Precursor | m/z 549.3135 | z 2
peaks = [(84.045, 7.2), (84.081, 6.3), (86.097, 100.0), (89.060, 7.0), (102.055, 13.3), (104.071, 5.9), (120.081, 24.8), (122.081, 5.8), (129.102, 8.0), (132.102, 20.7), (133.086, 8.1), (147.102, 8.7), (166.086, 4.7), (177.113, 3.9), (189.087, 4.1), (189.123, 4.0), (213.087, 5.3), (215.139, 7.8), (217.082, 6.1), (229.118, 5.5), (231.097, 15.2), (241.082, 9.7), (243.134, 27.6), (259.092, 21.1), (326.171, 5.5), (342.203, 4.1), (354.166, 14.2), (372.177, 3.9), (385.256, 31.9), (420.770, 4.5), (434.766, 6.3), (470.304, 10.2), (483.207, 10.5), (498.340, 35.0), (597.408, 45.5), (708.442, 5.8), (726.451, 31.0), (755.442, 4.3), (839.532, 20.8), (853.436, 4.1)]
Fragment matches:
132.102 → y1 +L
385.256 → y3 +PR
498.340 → y4 +L
597.408 → y5 +V
726.451 → y6 +E
839.532 → y7 +L
259.092 → b2 +EE
372.177 → b3 +L
708.442 → y6-H2O
241.082 → b2-H2O
354.166 → b3-H2O
483.207 → b4-H2O
102.055 → a1
231.097 → a2
215.139 → int EL-CO
229.118 → int EV
243.134 → int EL
342.203 → int LEV
84.045 → immonium E-H2O
86.097 → immonium L/I
Assignment: EELEVLPRL 0.99
Monoisotopic mass: 1096.6128 Da; Error: -0.3 ppm; Intensity explained: 76%; Bond coverage: 6 of 8; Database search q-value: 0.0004; Order taken from the database: P7-R8

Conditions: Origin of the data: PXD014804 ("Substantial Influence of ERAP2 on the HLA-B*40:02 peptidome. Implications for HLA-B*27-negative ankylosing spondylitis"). Sample: Homo sapiens. Take into account that no protease digestion was applied to these peptides. Spectra from Q Exactive, fragmentation method HCD.